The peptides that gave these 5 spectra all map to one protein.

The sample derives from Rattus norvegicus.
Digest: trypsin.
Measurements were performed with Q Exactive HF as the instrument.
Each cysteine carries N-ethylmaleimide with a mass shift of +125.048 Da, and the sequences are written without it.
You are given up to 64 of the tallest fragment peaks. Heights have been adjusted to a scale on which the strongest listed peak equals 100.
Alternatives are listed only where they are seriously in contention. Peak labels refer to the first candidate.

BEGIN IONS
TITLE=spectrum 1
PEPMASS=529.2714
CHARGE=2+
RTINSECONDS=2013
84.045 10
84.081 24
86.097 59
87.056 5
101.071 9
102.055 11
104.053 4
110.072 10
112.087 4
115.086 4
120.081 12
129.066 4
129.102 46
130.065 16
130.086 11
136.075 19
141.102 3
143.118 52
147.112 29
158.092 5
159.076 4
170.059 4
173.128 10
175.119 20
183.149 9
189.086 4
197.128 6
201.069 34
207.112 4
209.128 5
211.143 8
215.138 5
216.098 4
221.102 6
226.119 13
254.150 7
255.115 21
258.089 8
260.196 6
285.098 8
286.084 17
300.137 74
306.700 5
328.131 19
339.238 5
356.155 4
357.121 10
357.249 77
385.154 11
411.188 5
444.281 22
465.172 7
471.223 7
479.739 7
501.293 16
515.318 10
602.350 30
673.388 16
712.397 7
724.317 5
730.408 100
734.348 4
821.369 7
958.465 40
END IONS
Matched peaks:
  147.112 y1 +K
  260.196 y2 +L
  357.249 y3 +P
  444.281 y4 +S
  515.318 y5 +A
  602.350 y6 +S
  673.388 y7 +A
  730.408 y8 +G
  958.465 y9 +C
  479.739 y9 2+
  328.131 b2 +VC
  385.154 b3 +G
  129.102 y1-H2O
  130.086 y1-NH3
  339.238 y3-H2O
  712.397 y8-H2O
  471.223 y9-NH3 2+
  300.137 a2
  101.071 int. GA-CO
  129.066 int. GA
  159.076 int. AS
  183.149 int. PL-CO
  211.143 int. PL
  216.098 int. GAS
  258.089 int. CG-CO
  286.084 int. CG
  357.121 int. CGA
  84.081 Imm-K-NH3
  86.097 Imm-L/I
Putative peptide: VCGASASPLK (99%)

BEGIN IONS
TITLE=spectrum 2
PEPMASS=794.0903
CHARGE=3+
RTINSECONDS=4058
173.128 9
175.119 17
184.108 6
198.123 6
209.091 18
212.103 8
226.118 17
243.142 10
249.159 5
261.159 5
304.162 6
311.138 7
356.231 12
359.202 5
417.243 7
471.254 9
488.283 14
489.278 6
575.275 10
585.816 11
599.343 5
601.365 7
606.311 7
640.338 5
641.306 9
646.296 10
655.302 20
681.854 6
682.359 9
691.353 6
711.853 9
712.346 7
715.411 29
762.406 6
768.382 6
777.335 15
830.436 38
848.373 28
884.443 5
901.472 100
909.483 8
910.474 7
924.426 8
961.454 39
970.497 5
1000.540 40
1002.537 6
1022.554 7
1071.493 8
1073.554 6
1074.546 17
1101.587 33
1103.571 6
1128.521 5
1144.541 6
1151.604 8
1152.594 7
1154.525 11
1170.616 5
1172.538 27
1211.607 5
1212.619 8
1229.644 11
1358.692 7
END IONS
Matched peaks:
  175.119 y1 +R
  304.162 y2 +E
  417.243 y3 +L
  488.283 y4 +A
  601.365 y5 +L
  715.411 y6 +N
  830.436 y7 +D
  901.472 y8 +A
  1000.540 y9 +V
  1101.587 y10 +T
  1229.644 y11 +Q
  1358.692 y12 +E
  243.142 b2 +NK
  356.231 b3 +L
  471.254 b4 +D
  599.343 b5 +K
  762.406 b6 +Y
  909.483 b7 +F
  1022.554 b8 +L
  1151.604 b9 +E
  640.338 b10 2+ +Q
  1103.571 b19 2+
  884.443 y8-NH3
  1212.619 y11-NH3
  606.311 y11-H2O 2+
  226.118 b2-NH3
  681.854 b11-H2O 2+
  682.359 b11-NH3 2+
  261.159 int. FL
  311.138 int. YF
Putative peptide: NKLDKYFLEQTVADNLALER (99%)
Further peaks fit a co-eluting peptide: CEDRPVVFTHLLASDSESPR (3+), giving y3 359.202, y5 575.275, y7 777.335, y8 848.373, b7 924.426, y9 961.454, b8 1071.493, y10 1074.546, b9 1172.538

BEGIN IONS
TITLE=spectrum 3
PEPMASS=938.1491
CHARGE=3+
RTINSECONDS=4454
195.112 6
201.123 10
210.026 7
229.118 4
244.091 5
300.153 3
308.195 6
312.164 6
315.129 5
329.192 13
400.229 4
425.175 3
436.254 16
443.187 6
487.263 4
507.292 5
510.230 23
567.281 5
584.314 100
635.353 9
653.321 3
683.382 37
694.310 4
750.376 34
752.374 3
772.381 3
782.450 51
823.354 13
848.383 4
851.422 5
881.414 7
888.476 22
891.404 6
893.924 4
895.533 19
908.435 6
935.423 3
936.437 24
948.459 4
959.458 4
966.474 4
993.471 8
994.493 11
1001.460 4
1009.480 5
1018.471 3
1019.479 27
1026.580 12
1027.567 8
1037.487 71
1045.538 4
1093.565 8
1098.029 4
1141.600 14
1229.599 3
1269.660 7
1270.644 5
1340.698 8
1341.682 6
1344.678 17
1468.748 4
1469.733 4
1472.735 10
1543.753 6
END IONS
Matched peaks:
  329.192 y3 +PGR
  400.229 y4 +A
  487.263 y5 +S
  584.314 y6 +P
  683.382 y7 +V
  782.450 y8 +V
  895.533 y9 +I
  1026.580 y10 +M
  1141.600 y11 +D
  1269.660 y12 +Q
  1340.698 y13 +A
  1468.748 y14 +Q
  888.476 y17 2+ +PPI
  510.230 b5
  694.310 b7 +PS
  823.354 b8 +E
  936.437 b9 +I
  1037.487 b10 +T
  1344.678 b13 +PPI
  1472.735 b14 +Q
  893.924 b17 2+ +AQD
  959.458 b18 2+ +M
  312.164 y3-NH3
  567.281 y6-NH3
  1019.479 b10-H2O
  195.112 int. PP
  201.123 int. LS
  244.091 int. QD
  308.195 int. PPI
  315.129 int. AQD
  436.254 int. PPIQ
  443.187 int. QAQD
  507.292 int. PPIQA
  635.353 int. PPIQAQ
  653.321 int. PIQAQD
Putative peptide: HGLSDPSEITPPIQAQDMIVVPSAPGR (99%)

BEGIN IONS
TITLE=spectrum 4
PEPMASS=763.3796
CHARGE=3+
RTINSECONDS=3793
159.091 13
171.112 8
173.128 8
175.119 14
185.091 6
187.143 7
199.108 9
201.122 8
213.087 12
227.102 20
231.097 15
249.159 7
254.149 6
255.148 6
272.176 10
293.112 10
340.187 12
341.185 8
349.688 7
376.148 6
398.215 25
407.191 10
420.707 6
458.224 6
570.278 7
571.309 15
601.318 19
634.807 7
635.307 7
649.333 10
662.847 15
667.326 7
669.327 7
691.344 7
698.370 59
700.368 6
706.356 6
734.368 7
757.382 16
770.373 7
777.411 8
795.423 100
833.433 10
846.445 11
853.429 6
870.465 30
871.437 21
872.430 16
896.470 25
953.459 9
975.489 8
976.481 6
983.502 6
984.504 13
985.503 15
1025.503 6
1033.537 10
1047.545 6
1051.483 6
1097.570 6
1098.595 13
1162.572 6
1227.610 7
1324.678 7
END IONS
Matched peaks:
  601.318 y5
  698.370 y6 +P
  349.688 y6 2+
  795.423 y7 +P
  398.215 y7 2+
  896.470 y8 +T
  1025.503 y9 +E
  757.382 b6
  870.465 b7 +L
  1033.537 b8 +Y
  1162.572 b9 +E
  777.411 y7-H2O
  272.176 a2
  171.112 int. TP-CO
  185.091 int. PD-CO
  199.108 int. TP
  213.087 int. PD
  231.097 int. ET
  293.112 int. YE
  407.191 int. PPPD
  458.224 int. KDDV
  159.091 Imm-W
Putative peptide: WLKDDVLYETETPPPDLEK (99%)

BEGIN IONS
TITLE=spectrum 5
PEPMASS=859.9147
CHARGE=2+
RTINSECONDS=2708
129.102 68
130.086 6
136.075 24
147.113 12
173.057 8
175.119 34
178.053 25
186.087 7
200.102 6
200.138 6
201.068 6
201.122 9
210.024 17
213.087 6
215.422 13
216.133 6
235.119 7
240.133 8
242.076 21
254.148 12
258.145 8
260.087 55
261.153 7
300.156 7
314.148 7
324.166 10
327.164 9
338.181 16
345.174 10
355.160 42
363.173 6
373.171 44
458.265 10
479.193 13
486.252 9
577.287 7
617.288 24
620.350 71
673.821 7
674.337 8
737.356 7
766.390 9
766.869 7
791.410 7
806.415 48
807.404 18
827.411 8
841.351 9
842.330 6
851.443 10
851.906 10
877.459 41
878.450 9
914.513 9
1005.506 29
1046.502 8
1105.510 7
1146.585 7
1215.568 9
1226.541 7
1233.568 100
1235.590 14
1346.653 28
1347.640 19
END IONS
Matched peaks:
  175.119 y1 +R
  338.181 y2 +Y
  620.350 y5 +PGK
  806.415 y7 +GE
  877.459 y8 +A
  1005.506 y9 +Q
  1233.568 y10 +C
  617.288 y10 2+
  1346.653 y11 +I
  673.821 y11 2+
  173.057 b2 +DG
  260.087 b3 +S
  373.171 b4 +L
  486.252 b5 +I
  1215.568 y10-H2O
  242.076 b3-H2O
  355.160 b4-H2O
  345.174 a4
  200.102 int. QA
  201.122 int. SL
  240.133 int. GSL-H2O
  258.145 int. GSL
  136.075 Imm-Y
Putative peptide: DGSLICQAGEPGKYR (99%)

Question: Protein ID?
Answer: Myomesin 2 (Myom2, A0A8I6AC90).